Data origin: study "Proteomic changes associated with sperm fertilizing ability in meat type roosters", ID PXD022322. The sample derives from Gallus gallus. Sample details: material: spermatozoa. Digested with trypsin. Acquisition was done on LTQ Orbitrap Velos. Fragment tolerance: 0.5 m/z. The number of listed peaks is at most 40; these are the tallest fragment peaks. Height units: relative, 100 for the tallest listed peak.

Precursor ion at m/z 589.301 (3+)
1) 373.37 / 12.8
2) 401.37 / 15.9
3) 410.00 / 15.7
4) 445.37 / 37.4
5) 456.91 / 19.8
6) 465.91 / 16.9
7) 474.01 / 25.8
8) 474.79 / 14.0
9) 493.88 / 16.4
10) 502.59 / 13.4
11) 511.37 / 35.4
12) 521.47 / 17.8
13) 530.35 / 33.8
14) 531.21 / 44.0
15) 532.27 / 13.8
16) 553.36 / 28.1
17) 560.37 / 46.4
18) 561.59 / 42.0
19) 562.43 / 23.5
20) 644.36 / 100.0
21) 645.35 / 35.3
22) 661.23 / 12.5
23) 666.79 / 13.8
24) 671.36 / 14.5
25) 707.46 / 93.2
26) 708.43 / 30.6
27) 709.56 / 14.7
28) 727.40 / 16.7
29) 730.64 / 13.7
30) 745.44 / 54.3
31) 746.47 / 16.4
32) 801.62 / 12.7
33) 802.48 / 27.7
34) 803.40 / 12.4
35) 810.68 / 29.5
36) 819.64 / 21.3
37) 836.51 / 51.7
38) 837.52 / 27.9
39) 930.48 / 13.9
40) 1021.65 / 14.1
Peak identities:
373.37	b6++
445.37	y4
456.91	b8-H2O++
465.91	b8++
511.37	y9++
521.47	b9-H2O++
530.35	b9++
531.21	b4
532.27	b4 iso1
560.37	y5
644.36	b5
645.35	b5 iso1
661.23	b11++
707.46	y6
708.43	y6 iso1
727.40	b6-H2O
745.44	b6
746.47	b6 iso1
801.62	b14-H2O++
802.48	b7
810.68	b14++
836.51	y7
837.52	y7 iso1
930.48	b8
1021.65	y9
Likeliest peptide: C(cam)RDVLTGQEFDVKAK
Conf.: 0.99
Next best: -
Mods: carbamidomethylation on C1 | Intensity explained: 74% | From protein: Glycerol-3-phosphate dehydrogenase (GPD2, F1NCA2) | Protein positions: 270-284 | Protein's organism: Gallus gallus